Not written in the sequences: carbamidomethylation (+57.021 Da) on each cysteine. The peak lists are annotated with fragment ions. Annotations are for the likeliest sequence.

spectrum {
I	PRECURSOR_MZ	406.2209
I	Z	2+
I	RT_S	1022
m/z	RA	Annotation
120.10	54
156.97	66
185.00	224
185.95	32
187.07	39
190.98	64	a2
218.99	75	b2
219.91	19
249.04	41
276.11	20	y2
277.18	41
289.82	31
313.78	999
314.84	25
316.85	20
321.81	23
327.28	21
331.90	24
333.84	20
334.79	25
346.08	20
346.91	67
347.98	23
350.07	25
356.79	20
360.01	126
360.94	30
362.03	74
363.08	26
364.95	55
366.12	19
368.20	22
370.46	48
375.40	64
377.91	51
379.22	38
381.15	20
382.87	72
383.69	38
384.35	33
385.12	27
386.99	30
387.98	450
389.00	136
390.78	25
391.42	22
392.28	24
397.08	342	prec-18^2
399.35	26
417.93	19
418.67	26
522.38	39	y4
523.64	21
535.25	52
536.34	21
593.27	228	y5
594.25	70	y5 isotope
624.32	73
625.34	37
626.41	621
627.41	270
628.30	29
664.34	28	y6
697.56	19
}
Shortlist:
* FAAFVEK - about even
Precursor neutral mass: 810.427 Da

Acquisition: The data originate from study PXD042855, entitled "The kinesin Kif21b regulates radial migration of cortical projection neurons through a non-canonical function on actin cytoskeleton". Biological source: Mus musculus. Kif21b or control IgG immunoprecipitation from E18 cortex lysate, TCA precipitation, reduction/alkylation, Lys-C/trypsin digestion, C18 desalting; nano-LC C18 90 min gradient, positive DDA top20 CID, injected in triplicate. Conditions of this sample: material: brain cortex; time: embryonic day 18. For digestion, trypsin was used. Recorded with CID fragmentation (instrument: Orbitrap Exploris 480). Fragment m/z values are accurate only to about 0.5.